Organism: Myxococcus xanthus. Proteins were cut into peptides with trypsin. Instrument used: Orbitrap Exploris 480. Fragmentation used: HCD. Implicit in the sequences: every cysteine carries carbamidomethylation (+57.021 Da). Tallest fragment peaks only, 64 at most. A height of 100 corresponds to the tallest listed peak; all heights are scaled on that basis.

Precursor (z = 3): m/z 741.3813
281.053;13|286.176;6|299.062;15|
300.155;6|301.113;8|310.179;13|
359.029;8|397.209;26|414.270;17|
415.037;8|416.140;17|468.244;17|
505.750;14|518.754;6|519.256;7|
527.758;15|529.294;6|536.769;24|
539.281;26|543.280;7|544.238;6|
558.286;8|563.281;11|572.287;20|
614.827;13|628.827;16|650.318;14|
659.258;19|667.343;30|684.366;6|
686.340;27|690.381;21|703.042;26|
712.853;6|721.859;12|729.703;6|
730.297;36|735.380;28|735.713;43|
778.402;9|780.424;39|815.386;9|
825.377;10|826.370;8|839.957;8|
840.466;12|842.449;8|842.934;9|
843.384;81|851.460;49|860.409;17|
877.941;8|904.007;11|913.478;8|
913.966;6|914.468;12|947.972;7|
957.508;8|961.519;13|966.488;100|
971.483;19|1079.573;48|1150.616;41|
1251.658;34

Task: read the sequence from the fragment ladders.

The 3+ precursor ion, m/z 741.3813, has neutral mass 2221.122 Da.

Reading from the C-terminal end, the y series starts at water plus a proton (19.018):
y2 310.179: +291.161 = a gap (could be K + Y, in either order)
y3 397.209: +87.030 = S
y4 468.244: +71.035 = A
y5 539.281: +71.037 = A
y6 667.343: +128.062 = Q
y7 780.424: +113.081 = L/I
y8 851.460: +71.036 = A
y9 966.488: +115.028 = D
y10 1079.573: +113.085 = L/I
y11 1150.616: +71.043 = A
y12 1251.658: +101.042 = T
Going from the last y ion to the whole peptide (MH+): 970.47 = an open gap

b ladder, read from the N-terminal end, beginning with a proton (1.007):
b? 301.113: +300.106 = a gap (could be H + Y, or N + W, in either order)
b? 416.140: +115.027 = D
b? 544.238: +128.098 = K
b? 659.258: +115.020 = D
b? 730.297: +71.039 = A
b? 843.384: +113.087 = L/I
b? 971.483: +128.099 = K

Sequence with mass gaps: [gap 300.106]DKDALKTALDALQAAS[gap 291.161]. I and L are not distinguished.

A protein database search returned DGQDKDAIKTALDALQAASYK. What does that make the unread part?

- DGQ: calculated 300.107, observed 300.106
- YK: calculated 291.158, observed 291.161
Whole peptide: calculated 2221.123 Da, measured 2221.122.

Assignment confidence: 99%
Fragment annotation: 310.18: y2, 397.21: y3, 468.24: y4, 539.28: y5, 667.34: y6, 780.42: y7, 851.46: y8, 966.49: y9, 1079.57: y10, 1150.62: y11, 1251.66: y12, 690.38: y13^2, 839.96: y16^2, 904.01: y17^2, 961.52: y18^2, 703.04: y20^3, 301.11: b3, 416.14: b4, 544.24: b5, 659.26: b6, 730.30: b7, 843.38: b8, 971.48: b9, 536.77: b10^2, 572.29: b11^2, 628.83: b12^2, 686.34: b13^2, 721.86: b14^2, 778.40: b15^2, 877.94: b17^2, 913.48: b18^2, 650.32: y6-NH3, 825.38: b8-H2O, 826.37: b8-NH3, 527.76: b10-H2O^2, 563.28: b11-H2O^2, 712.85: b14-H2O^2, 947.97: b19-H2O^2, 815.39: a8, 735.38: parent-H2O^3, 735.71: parent-NH3^3, 286.18: internal TAL, 300.16: internal DAI, 414.27: internal AIKT, 840.47: y16^2+i